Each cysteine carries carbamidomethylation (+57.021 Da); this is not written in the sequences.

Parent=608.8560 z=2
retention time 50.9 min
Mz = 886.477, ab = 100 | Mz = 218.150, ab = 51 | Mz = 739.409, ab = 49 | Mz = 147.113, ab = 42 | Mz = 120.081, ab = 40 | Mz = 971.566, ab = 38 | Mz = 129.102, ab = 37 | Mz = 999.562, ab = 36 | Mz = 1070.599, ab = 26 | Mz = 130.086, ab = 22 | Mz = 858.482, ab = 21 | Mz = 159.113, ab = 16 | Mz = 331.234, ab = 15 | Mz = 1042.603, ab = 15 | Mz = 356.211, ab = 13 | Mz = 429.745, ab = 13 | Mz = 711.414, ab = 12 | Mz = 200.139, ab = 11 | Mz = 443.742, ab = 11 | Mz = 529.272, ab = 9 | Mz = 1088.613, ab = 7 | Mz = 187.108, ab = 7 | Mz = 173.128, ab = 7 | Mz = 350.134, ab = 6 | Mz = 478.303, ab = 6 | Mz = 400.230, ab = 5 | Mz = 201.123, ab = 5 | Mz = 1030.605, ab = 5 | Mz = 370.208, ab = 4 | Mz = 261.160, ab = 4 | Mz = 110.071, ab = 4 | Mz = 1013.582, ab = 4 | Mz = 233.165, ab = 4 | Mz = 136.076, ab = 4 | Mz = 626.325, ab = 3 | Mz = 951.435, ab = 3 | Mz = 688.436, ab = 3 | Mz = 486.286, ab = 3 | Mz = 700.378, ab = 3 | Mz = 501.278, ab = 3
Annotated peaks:
| m/z | ion |
|---|---|
| 147.113 | y1 |
| 218.150 | y2 |
| 331.234 | y3 |
| 478.303 | y4 |
| 688.436 | y6 |
| 1030.605 | y9 |
| 187.108 | b2 |
| 400.230 | b4 |
| 529.272 | b5 |
| 626.325 | b6 |
| 739.409 | b7 |
| 370.208 | b7^2+ |
| 886.477 | b8 |
| 443.742 | b8^2+ |
| 999.562 | b9 |
| 1070.599 | b10 |
| 129.102 | y1-H2O |
| 130.086 | y1-NH3 |
| 200.139 | y2-H2O |
| 201.123 | y2-NH3 |
| 1013.582 | y9-NH3 |
| 159.113 | a2 |
| 501.278 | a5 |
| 711.414 | a7 |
| 858.482 | a8 |
| 971.566 | a9 |
| 1042.603 | a10 |
| 233.165 | int(IF-CO) |
| 261.160 | int(IF) |
| 120.081 | immonium F |
Peptide: SVGREPIFIAK (confidence 0.99)
Elemental formula: C56H93N15O15
Calculated monoisotopic mass: 1215.6976 Da
Matched intensity: 91%
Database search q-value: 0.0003

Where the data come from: Cleaved with trypsin. The mass spectrometer used was Orbitrap Exploris 480, with HCD as the fragmentation method.